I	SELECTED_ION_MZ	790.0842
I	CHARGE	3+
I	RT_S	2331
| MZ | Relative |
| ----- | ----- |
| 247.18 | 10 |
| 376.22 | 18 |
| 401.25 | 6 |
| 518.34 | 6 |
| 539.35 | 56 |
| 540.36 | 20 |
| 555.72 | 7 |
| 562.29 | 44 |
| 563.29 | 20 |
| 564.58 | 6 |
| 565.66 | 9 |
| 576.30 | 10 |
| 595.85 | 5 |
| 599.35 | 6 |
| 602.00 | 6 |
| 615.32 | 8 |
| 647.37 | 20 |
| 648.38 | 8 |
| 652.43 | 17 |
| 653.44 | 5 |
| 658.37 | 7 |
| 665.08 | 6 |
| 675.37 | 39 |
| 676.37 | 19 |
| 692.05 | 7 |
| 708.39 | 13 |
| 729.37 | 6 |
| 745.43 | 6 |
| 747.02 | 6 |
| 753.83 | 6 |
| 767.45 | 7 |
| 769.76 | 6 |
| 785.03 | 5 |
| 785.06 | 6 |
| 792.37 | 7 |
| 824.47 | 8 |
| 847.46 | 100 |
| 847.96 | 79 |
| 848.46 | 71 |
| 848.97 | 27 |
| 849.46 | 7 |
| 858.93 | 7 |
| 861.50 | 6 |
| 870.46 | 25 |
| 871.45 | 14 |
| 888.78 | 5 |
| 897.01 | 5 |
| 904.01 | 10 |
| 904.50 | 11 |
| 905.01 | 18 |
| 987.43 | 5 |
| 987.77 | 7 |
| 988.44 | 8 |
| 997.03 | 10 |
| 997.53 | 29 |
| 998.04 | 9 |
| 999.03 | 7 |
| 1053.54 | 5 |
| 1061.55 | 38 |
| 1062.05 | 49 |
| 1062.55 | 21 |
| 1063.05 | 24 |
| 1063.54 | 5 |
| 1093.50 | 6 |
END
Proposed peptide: FVEWIPNNVKTAVCDIPPRGL [probable, 90%]
Modifications: none | Formula: C109H170N28O29S | Monoisotopic mass: 2367.2409 Da | Explained intensity: 51% | Cleavages seen: 8 of 20 | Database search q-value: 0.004 | Precursor neutral mass: 2367.231 Da
Peak assignments:
m/z 247.18: b2
m/z 376.22: b3
m/z 539.35: y5
m/z 540.36: y5 M+1
m/z 562.29: b4
m/z 563.29: b4 M+1
m/z 565.66: y16(3+)
m/z 647.37: a5
m/z 652.43: y6
m/z 653.44: y6 M+1
m/z 675.37: b5
m/z 676.37: b5 M+1
m/z 708.39: y19(3+)
m/z 767.45: y7
m/z 847.46: y16(2+)
m/z 858.93: b15(2+)
m/z 870.46: y8
m/z 871.45: y8 M+1
m/z 904.50: y17(2+)
m/z 997.53: y18(2+)
m/z 1062.05: y19(2+)

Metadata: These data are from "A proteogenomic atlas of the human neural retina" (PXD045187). The sample was obtained from Homo sapiens. Sample details: material: neural retina; clinical group: healthy (no visual impairment). Protein cleavage by chymotrypsin. The instrument was timsTOF Pro 2. MS2 resolution: low (0.5 m/z tolerance).